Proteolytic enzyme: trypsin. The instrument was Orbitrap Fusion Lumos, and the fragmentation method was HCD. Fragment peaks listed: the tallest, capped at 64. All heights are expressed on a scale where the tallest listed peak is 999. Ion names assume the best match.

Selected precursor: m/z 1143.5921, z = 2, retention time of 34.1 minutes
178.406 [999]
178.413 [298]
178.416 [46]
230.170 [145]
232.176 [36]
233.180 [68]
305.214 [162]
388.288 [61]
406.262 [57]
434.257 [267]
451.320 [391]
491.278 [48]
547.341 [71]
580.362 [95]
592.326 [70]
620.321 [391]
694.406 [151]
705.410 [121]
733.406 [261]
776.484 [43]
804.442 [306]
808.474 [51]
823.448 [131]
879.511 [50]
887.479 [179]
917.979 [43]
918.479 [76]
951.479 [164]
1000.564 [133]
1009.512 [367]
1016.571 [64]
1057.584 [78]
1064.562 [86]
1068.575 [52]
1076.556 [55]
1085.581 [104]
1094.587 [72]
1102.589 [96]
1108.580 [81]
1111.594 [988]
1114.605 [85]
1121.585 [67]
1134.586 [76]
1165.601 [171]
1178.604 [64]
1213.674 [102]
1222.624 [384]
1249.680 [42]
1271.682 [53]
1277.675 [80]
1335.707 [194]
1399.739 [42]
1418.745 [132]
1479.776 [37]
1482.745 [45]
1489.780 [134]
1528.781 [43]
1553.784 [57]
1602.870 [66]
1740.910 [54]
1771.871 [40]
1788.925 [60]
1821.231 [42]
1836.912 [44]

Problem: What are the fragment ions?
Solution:
451.32: y1 +K[TMTpro]
580.36: y2 +E
694.41: y3 +N
823.45: y4 +E
1009.51: y6 +GE
1108.58: y7 +V
1165.60: y8 +G
1222.62: y9 +G
1335.71: y10 +L
1482.75: y11 +M[Oxidation]
1553.78: y12 +A
434.26: b1 +[TMTpro]-E
491.28: b2 +G
620.32: b3 +E
733.41: b4 +I
804.44: b5 +A
951.48: b6 +M[Oxidation]
1064.56: b7 +L
1121.59: b8 +G
1178.60: b9 +G
1277.68: b10 +V
1418.75: y11-CH4SO
1489.78: y12-CH4SO
1602.87: y13-CH4SO
1788.93: y15-CH4SO
887.48: b6-CH4SO
1000.56: b7-CH4SO
1057.58: b8-CH4SO
1114.61: b9-CH4SO
1213.67: b10-CH4SO
1399.74: b12-CH4SO
1528.78: b13-CH4SO
1771.87: b15-CH4SO
406.26: a1
592.33: a3
705.41: a4
1249.68: a10
1111.59: precursor-CH4SO++
1134.59: precursor-H2O++
305.21: intact tag

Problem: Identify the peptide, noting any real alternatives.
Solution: [TMTpro]-EGEIAM[Oxidation]LGGVGEENEK[TMTpro]
Assignment confidence: 0.99
Runners-up: none close